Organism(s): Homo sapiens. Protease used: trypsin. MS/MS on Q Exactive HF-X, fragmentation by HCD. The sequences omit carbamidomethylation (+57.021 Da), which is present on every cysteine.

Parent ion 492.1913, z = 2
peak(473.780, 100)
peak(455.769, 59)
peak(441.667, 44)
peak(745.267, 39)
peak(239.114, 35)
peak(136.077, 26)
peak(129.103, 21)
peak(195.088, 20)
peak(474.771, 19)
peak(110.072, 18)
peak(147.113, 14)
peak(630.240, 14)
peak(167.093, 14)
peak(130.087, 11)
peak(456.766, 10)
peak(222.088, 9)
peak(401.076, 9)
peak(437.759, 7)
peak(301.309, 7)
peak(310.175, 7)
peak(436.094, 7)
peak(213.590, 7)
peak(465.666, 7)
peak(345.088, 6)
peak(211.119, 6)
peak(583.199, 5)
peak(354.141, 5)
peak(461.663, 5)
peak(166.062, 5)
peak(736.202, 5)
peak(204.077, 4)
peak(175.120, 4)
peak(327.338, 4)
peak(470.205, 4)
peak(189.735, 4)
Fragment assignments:
y1 147.113
y2 310.175
y3 470.205
y4 630.240
y5 745.267
y6++ 441.667
b2 239.114
b3 354.141
y1-H2O 129.103
y1-NH3 130.087
a2 211.119
int(DCC) 436.094
H immonium 110.072
Y immonium 136.077
Rank 1: THDCCYK
Confidence in the match: 99%
Mods: only the fixed ones | Calculated mass: 982.3637 Da | Matched intensity: 45% | Backbone bonds with an ion: 6 of 6 | Protein match: Phospholipase A2, membrane associated (PLA2G2A, P14555) | Residues: 66-72 | Specificity: one end was not made by the enzyme | Residues the ladder does not order: none